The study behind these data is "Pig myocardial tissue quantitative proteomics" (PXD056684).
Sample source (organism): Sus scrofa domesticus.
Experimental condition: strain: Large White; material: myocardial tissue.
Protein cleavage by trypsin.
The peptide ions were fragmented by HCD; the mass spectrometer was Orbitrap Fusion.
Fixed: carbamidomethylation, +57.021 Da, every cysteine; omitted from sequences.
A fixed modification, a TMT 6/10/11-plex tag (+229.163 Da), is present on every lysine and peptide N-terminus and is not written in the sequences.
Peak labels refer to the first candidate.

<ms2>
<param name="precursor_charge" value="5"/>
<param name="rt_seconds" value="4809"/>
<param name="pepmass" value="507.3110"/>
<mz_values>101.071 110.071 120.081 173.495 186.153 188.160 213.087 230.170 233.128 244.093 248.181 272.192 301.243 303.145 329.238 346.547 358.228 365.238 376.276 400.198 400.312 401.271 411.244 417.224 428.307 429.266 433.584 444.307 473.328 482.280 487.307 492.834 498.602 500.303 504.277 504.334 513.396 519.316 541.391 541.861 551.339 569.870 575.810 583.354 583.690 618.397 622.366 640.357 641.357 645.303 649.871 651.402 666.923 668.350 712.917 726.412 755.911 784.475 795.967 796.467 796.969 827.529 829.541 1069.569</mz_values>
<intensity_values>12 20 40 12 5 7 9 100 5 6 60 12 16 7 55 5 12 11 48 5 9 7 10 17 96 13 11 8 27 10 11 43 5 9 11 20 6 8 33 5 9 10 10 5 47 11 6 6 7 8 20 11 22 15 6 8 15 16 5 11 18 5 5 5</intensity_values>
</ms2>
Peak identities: 376.28 y1 | 473.33 y2 | 444.31 y4²⁺ | 492.83 y5²⁺ | 569.87 y7²⁺ | 618.40 y8²⁺ | 666.92 y9²⁺ | 551.34 y11³⁺ | 583.69 y12³⁺ | 329.24 b1 | 428.31 b2 | 541.39 b3 | 784.48 b5 | 726.41 b11²⁺ | 301.24 a1 | 400.31 a2 | 513.40 a3 | 213.09 int. DP | 244.09 int. QD | 417.22 int. PYR | 668.35 int. PYRPPG | 101.07 Imm-Q | 230.17 whole tag
Proposed sequence: VVIQDPYRPPGPPGKPK
Conf.: secure, 99%
PTMs: only the fixed ones
Formula: C110[13C]12H197N26[15N]3O28
Monoisotopic mass: 2531.5196 Da
Precursor error: -0.4 ppm
Intensity explained: 57%
Stretches of unproven order: Q4-D5, Y7-R8, G14-K15